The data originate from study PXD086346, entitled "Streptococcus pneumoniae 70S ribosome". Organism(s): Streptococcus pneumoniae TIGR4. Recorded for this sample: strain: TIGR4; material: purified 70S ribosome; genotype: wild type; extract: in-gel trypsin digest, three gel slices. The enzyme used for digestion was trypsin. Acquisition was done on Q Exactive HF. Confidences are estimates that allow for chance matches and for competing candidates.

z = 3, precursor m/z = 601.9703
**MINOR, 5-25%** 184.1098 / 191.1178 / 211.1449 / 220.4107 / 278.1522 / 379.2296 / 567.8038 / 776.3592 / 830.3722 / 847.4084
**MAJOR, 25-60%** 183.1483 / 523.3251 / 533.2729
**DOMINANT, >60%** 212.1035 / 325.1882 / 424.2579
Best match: [Delta:H(2)C(2)]-ANLVVSEAFANEGPTMK (probable, 90%)
Mods: an acetaldehyde adduct on the N-terminus | Error: +1.0 ppm | Bond coverage: 8 of 16 | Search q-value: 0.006 | Protein match: Large ribosomal subunit protein uL22 (rplV, P61182) | Protein positions: 71-87 | Protein's organism: Streptococcus pneumoniae
Fragment matches: {"y2": 278.1522, "y5": 533.2729, "y7": 776.3592, "y8": 847.4084, "b2": 212.1035, "b3": 325.1882, "b4": 424.2579, "b5": 523.3251, "y8-NH3": 830.3722, "a2": 184.1098}